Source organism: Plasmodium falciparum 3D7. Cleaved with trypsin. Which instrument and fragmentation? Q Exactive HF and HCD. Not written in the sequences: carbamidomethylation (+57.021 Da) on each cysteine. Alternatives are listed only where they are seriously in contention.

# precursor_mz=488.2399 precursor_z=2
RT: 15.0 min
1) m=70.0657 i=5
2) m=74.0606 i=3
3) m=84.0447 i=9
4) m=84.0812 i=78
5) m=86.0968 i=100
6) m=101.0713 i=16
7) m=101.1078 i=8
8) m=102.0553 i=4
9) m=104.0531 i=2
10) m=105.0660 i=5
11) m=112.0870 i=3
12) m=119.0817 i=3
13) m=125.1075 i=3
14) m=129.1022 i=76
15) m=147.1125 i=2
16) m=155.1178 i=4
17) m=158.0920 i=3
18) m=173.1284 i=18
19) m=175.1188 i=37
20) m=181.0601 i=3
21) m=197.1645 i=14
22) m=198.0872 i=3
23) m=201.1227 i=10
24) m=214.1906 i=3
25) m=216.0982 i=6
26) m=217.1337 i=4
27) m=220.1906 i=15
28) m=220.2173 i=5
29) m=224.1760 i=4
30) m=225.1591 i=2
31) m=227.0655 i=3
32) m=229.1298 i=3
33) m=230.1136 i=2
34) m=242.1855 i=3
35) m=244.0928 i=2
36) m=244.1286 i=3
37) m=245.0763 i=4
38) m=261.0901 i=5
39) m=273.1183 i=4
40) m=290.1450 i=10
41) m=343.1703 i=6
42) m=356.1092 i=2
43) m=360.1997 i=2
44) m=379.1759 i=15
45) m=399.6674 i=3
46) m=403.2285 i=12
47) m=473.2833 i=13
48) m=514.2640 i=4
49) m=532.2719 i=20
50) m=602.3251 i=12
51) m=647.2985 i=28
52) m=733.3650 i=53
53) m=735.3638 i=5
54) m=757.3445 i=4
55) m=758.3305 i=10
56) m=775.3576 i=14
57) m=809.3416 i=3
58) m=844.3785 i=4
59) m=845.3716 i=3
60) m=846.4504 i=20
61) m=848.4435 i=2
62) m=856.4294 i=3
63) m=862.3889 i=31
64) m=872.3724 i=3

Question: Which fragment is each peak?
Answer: 84.0447: Imm-E-H2O | 86.0968: Imm-L/I | 101.0713: Imm-Q | 102.0553: Imm-E | 112.0870: Imm-R-NH3 | 158.0920: y1-NH3 | 173.1284: a2 | 175.1188: y1 | 198.0872: internal SQ-H2O | 201.1227: b2 | 216.0982: internal SQ | 227.0655: internal DE-H2O | 244.0928: internal QD | 245.0763: internal DE | 273.1183: y2-NH3 | 290.1450: y2 | 379.1759: y6-H2O²⁺ | 403.2285: y3 | 514.2640: y4-H2O | 532.2719: y4 | 647.2985: y5 | 757.3445: y6-H2O | 758.3305: y6-NH3 | 775.3576: y6 | 844.3785: y7-H2O | 862.3889: y7

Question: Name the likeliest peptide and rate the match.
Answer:
1. LSQDEIDR 99%

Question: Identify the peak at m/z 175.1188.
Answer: Peak m/z 175.1188 -> y1: the last residue (R), charge 1+.